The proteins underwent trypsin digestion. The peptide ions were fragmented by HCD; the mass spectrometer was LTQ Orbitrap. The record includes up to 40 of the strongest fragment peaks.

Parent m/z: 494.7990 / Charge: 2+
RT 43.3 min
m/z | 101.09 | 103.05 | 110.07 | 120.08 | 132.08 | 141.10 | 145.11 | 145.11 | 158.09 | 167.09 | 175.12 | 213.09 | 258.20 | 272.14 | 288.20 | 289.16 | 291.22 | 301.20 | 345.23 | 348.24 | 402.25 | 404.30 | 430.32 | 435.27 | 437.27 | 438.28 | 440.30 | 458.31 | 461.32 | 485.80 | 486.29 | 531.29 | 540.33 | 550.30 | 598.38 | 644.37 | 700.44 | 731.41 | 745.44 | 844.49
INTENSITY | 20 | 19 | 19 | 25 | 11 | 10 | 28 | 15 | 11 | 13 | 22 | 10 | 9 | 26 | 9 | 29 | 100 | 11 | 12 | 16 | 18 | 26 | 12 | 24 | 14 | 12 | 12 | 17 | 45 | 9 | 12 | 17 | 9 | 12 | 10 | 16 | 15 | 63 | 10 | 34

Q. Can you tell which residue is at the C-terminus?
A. Arginine, symbol R.

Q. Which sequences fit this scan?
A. [iTRAQ4plex]-LSILENR (firm, 99%)

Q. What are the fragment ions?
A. 158.09 y1-17, 175.12 y1, 258.20 b1, 272.14 y2-17, 289.16 y2, 345.23 b2, 430.32 a3, 440.30 b3-18, 458.31 b3, 485.80 prec-18^2, 486.29 prec-17^2, 531.29 y4, 644.37 y5, 700.44 b5, 731.41 y6

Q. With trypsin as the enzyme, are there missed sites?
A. None were missed.

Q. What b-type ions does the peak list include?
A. b1, b2, b3 and b5.